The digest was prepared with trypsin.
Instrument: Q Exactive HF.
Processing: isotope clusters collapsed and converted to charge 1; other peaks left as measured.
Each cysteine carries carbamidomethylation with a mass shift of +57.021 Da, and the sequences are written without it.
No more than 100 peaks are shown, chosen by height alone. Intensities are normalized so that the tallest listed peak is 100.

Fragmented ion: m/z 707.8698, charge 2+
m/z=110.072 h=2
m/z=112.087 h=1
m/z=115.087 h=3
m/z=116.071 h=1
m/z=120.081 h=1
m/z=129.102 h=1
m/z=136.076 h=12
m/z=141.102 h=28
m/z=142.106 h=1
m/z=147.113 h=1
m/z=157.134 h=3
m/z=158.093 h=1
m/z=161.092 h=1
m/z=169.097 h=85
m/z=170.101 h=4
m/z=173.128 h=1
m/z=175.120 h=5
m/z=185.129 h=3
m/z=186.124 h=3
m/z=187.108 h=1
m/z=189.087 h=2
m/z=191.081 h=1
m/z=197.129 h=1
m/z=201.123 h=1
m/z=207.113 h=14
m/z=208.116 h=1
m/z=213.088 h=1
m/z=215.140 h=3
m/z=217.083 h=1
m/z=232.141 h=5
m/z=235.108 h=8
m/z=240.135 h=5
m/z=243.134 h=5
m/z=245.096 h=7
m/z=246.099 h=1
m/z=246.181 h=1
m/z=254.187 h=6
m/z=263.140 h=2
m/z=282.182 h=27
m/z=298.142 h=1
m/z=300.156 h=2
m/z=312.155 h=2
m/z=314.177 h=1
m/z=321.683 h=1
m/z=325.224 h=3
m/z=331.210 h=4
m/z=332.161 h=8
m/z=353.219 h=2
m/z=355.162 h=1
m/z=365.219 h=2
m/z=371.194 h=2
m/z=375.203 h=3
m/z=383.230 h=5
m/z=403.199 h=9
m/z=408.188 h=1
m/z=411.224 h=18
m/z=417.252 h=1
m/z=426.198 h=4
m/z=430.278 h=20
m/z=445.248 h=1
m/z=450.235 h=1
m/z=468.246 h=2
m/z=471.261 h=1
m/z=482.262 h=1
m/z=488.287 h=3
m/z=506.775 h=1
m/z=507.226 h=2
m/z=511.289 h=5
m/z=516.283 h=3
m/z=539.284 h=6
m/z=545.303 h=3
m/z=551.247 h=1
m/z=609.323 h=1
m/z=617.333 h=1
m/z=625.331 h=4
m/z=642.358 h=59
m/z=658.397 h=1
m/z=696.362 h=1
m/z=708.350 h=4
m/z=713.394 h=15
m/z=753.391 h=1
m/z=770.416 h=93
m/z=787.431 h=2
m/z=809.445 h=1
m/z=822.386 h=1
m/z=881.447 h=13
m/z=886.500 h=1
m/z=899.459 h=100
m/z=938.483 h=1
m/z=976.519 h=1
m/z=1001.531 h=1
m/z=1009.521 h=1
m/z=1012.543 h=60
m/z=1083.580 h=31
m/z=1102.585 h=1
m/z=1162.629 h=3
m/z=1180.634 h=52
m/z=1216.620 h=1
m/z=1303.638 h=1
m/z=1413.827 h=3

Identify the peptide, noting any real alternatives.
YAPAIEGAPDVVGR
Estimated probability: 0.99

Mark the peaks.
[(112.09, "immonium R-NH3"), (136.08, "immonium Y"), (141.10, "internal-AP-CO"), (142.11, "internal-AP-CO iso1"), (157.13, "internal-AI-CO"), (158.09, "y1-NH3"), (169.10, "internal-AP"), (170.10, "internal-AP iso1"), (175.12, "y1"), (185.13, "internal-AI"), (207.11, "a2"), (208.12, "a2 iso1"), (213.09, "internal-PD"), (215.14, "internal-IE-CO"), (232.14, "y2"), (235.11, "b2"), (240.14, "internal-APA"), (243.13, "internal-IE"), (282.18, "internal-PAI"), (300.16, "internal-IEG"), (312.16, "internal-PDV"), (331.21, "y3"), (332.16, "b3"), (353.22, "internal-APAI"), (355.16, "internal-EGAP"), (371.19, "internal-AIEG"), (375.20, "a4"), (403.20, "b4"), (411.22, "internal-PAIE"), (430.28, "y4"), (450.24, "y9 2+"), (468.25, "internal-PAIEG"), (488.29, "a5"), (506.78, "y10 2+"), (516.28, "b5"), (539.28, "internal-PAIEGA"), (545.30, "y5"), (617.33, "y13-H2O 2+"), (625.33, "y6-NH3"), (642.36, "y6"), (696.36, "y7-NH3"), (713.39, "y7"), (753.39, "y8-NH3"), (770.42, "y8"), (881.45, "y9-H2O"), (899.46, "y9"), (1012.54, "y10"), (1083.58, "y11"), (1162.63, "y12-H2O"), (1180.63, "y12")]

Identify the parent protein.
DUF885 domain-containing protein (SRIMR7_37235, A0ABY3ZEA7), residues 223 to 236.